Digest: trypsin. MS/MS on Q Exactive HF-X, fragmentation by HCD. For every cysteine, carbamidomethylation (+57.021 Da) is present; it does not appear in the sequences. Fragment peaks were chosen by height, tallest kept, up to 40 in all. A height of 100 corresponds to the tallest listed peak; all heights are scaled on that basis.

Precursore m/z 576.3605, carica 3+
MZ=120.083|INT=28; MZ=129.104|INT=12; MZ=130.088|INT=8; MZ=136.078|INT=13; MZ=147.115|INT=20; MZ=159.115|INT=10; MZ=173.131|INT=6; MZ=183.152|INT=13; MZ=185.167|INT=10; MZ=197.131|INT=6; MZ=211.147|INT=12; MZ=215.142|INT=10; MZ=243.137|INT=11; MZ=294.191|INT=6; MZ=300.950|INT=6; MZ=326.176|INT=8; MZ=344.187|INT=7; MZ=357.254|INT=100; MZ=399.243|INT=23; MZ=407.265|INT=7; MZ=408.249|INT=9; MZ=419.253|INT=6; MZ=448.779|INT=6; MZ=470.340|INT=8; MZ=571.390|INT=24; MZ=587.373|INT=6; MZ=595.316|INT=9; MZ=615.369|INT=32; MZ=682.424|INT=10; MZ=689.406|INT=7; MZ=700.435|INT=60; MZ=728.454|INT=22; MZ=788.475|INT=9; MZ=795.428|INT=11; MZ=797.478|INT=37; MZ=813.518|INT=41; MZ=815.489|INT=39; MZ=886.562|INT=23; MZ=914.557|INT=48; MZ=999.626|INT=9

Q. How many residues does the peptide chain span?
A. A total of 15 residues.

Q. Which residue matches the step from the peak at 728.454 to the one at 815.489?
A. It works out to 87.035, which fits serine (S) (residue mass 87.032).

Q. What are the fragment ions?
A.
- y1, 147.115
- y3, 357.254
- y4, 470.340
- y5, 571.390
- y6, 700.435
- y7, 813.518
- y7^2, 407.265
- y9, 999.626
- b5, 615.369
- b6, 728.454
- b7, 815.489
- b7^2, 408.249
- b8, 914.557
- y1-18, 129.104
- y1-17, 130.088
- y6-18, 682.424
- b7-18, 797.478
- b7-18^2, 399.243
- b8-18^2, 448.779
- a5, 587.373
- a8, 886.562
- internal-IP-28, 183.152
- internal-PV, 197.131
- internal-IP, 211.147
- internal-TI, 215.142
- internal-IE, 243.137
- internal-IET-18, 326.176
- internal-IET, 344.187
- immonium Y, 136.078

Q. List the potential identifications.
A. YVRPVISVIETIPIK, probability 99%

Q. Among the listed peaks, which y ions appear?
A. y1, y3, y4, y5, y6, y7 and y9.